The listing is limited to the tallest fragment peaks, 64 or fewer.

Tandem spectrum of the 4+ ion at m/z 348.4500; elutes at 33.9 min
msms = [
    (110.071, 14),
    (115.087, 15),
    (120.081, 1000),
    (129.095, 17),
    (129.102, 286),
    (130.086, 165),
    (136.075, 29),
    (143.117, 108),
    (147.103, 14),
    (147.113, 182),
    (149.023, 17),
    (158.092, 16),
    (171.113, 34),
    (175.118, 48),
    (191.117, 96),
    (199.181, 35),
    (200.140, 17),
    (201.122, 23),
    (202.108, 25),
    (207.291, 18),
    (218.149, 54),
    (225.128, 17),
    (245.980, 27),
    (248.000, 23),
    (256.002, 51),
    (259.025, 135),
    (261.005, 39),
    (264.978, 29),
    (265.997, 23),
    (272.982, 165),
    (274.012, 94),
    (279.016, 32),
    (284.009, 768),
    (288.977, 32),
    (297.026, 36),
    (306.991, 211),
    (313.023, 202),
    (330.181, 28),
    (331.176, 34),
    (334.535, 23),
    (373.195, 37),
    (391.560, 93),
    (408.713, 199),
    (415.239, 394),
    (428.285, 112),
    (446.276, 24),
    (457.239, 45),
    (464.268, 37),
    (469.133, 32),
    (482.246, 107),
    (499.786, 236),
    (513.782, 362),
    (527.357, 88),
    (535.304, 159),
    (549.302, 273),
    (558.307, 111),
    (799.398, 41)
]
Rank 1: FAGRNFRNPLAK
Match confidence: 0.90
Other candidates: none
Monoisotopic mass: 1389.7630 Da
Error: +5.7 ppm
Explained intensity: 39%
Backbone bonds with an ion: 5 of 11
Protein match: Alpha-enolase (ENO1, P06733)
Location: 423-434
Organism: Homo sapiens
Order not shown by the fragments: G3-N8, P9-L10
Peak assignments:
imm. F 120.08
y11+++ 415.24
y1-H2O 129.10
y1 147.11
y1-NH3 130.09
y4 428.29
b8++ 482.25
a2 191.12
y10+++ 391.56
y2 218.15
y2-NH3 201.12
y2-H2O 200.14

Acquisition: Species sampled: Homo sapiens. Proteolysis: trypsin. Method used for fragmentation: HCD.